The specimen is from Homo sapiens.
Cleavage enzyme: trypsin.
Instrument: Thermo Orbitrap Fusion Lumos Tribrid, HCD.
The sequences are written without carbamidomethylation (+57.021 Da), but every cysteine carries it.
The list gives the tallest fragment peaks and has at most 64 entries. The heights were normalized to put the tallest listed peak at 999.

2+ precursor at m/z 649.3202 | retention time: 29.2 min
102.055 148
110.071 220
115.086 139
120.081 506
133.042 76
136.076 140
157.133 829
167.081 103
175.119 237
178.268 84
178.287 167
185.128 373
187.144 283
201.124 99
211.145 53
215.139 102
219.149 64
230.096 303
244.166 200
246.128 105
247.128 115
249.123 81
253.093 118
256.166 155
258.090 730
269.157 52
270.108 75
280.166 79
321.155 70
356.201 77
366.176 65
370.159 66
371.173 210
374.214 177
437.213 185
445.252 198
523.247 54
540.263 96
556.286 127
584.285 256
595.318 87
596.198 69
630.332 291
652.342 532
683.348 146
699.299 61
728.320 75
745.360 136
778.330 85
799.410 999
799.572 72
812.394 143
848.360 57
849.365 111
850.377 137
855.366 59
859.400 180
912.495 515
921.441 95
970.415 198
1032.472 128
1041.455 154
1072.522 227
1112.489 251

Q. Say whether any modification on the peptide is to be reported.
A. The answer is no.

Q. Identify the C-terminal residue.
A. R, that is, arginine.

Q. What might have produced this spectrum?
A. GAPCIFGGTVYR (confidence 99%)

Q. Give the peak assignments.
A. 120.081 immonium F, 133.042 immonium C(cam), 136.076 immonium Y, 175.119 y1, 321.155 y2-NH3, 371.173 internal PCI, 595.318 y5, 652.342 y6, 799.410 y7, 912.495 y8, 1072.522 y9

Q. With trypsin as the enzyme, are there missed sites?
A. The peptide contains none.